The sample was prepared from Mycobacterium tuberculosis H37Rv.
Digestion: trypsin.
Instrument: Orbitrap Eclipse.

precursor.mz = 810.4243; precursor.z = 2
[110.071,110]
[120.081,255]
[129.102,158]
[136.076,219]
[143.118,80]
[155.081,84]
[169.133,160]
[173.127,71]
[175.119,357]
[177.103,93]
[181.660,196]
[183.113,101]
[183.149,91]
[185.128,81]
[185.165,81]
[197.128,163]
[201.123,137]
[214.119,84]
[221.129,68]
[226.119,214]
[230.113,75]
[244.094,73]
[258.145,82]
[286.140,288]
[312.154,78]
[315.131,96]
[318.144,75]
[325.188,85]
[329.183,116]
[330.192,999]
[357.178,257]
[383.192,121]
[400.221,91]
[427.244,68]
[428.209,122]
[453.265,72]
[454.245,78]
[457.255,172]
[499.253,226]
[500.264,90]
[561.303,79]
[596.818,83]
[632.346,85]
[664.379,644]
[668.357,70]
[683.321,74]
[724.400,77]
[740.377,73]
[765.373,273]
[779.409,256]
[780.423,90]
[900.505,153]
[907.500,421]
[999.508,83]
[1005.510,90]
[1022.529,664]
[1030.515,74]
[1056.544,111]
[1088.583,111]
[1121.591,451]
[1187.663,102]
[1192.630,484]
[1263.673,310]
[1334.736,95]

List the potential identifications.
GDLAAAVDKDGTAFLR
Chance of being right: 0.99
Lower-ranked matches: -

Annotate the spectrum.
{"120.081": "immonium F", "175.119": "y1", "185.128": "int LA", "214.119": "int AAA", "230.113": "int GTA", "258.145": "a3", "286.140": "b3", "329.183": "a4", "357.178": "b4", "400.221": "a5", "428.209": "b5", "499.253": "b6", "561.303": "y10++", "596.818": "y11++", "632.346": "y12++", "664.379": "y6", "724.400": "y14++", "779.409": "y7", "907.500": "y8", "1005.510": "y9-NH3", "1022.529": "y9", "1121.591": "y10", "1192.630": "y11", "1263.673": "y12"}

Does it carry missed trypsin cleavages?
Uncut after K9; total 1.

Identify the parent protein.
Malate synthase G (glcB, P9WK17), residues 297 to 312.

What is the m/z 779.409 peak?
The signal at m/z 779.409 is annotated y7: the last 7 residues (DGTAFLR), charge 1+.